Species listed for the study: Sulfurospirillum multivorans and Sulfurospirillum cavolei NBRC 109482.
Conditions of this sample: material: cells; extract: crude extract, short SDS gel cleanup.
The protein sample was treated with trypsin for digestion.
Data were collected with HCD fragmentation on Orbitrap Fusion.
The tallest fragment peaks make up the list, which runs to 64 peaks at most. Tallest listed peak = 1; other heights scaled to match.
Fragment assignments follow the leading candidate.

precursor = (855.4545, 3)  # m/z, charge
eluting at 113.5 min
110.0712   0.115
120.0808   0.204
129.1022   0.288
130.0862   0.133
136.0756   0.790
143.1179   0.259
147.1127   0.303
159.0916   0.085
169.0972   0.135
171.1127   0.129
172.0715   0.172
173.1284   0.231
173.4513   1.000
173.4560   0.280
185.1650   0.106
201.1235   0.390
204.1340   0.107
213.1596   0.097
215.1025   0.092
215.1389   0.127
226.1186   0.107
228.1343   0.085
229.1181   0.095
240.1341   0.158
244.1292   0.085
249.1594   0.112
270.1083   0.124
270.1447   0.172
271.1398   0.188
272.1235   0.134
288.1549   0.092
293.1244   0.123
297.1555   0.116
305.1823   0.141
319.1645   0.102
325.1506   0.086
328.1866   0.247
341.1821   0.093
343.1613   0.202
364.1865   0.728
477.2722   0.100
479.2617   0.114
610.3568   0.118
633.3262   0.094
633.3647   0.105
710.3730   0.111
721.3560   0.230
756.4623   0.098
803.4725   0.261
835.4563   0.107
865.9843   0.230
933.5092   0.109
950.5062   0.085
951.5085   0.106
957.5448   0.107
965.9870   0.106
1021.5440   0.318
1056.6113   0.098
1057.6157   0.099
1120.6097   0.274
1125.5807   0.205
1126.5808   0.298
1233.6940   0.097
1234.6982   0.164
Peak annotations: 147.1127 y1 +K; 204.1340 y2 +G; 305.1823 y3 +T; 710.3730 y6 +EYL; 1125.5807 y10; 215.1025 b2 +VD; 328.1866 b3 +L; 129.1022 y1-18; 130.0862 y1-17; 288.1549 y3-17; 201.1235 y4-17^2; 343.1613 internal LDN; 136.0756 immonium Y
Match: VDLLTLDNTLNNISNTLEYLTGK
Certainty: probable
PTMs: none
Molecular formula: C112H186N28O40
Mass error: +1.4 ppm
Matched intensity: 26%
Bonds covered: 7 of 22
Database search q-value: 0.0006